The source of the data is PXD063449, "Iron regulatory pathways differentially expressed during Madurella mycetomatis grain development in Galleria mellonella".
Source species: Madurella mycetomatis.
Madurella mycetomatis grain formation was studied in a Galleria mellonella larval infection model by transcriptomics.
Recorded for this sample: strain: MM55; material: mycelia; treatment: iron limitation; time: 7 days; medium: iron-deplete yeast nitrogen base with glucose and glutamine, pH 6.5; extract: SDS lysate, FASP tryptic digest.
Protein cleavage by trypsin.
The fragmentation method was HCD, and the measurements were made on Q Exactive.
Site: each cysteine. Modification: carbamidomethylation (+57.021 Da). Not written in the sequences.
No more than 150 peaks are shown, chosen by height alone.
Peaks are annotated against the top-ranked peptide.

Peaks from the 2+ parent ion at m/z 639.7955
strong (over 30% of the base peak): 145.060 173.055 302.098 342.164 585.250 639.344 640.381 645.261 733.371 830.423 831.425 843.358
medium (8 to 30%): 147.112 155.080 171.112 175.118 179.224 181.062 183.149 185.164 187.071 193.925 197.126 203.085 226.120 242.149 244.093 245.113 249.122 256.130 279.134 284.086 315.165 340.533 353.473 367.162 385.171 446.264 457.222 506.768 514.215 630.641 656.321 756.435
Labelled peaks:
y1	147.112
y4	446.264
y7	733.371
y8	830.423
b2	173.055
b3	302.098
b3-H2O	284.086
a2	145.060
int. PGT	256.130
int. PGTE	385.171
int. PGTEE	514.215
int. PGTEEA	585.250
y8 M+1	831.425
Proposed peptide: DGEFPGTEEAVK - 99%
Formula: C55H83N13O22
Monoisotopic mass: 1277.5776 Da
Precursor mass error: -0.9 ppm
Matched intensity: 44%
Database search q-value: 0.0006
From protein: DnaJ-like protein 1 (MMYC01_202559, A0A175W7P9)
Position in protein: 142-153
Precursor neutral mass: 1277.576 Da
Stretches of unproven order: D1-G2, G6-E8, E9-V11